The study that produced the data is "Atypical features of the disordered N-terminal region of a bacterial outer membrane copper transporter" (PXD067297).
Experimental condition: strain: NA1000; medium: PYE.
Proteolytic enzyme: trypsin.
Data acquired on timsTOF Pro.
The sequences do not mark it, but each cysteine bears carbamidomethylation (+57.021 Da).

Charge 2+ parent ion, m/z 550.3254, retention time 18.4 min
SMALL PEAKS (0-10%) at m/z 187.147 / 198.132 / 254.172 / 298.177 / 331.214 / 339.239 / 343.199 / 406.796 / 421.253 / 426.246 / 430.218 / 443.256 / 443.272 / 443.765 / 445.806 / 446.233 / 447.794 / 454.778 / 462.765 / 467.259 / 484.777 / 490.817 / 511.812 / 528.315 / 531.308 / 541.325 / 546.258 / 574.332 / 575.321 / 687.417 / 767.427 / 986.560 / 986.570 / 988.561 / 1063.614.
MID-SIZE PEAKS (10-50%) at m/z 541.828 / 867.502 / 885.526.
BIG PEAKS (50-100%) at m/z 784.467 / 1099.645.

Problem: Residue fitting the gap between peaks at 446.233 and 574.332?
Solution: Between the peaks lies a gap of 128.099, matching lysine (K), for which the residue mass is 128.095.

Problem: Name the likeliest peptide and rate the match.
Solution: LTTPLKDGVR
Confidence: 99%

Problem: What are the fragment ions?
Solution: {"precursor": 1099.645, "y7": 784.467, "y8": 885.526, "y8-H2O": 867.502, "b3-H2O": 298.177, "y5": 574.332, "y9": 986.560, "y3": 331.214, "y4": 446.233, "precursor-H2O^2": 541.325, "y6": 687.417, "y8^2": 443.256, "y7-NH3": 767.427, "y9-H2O^2": 484.777, "a2": 187.147, "int. PLK": 339.239}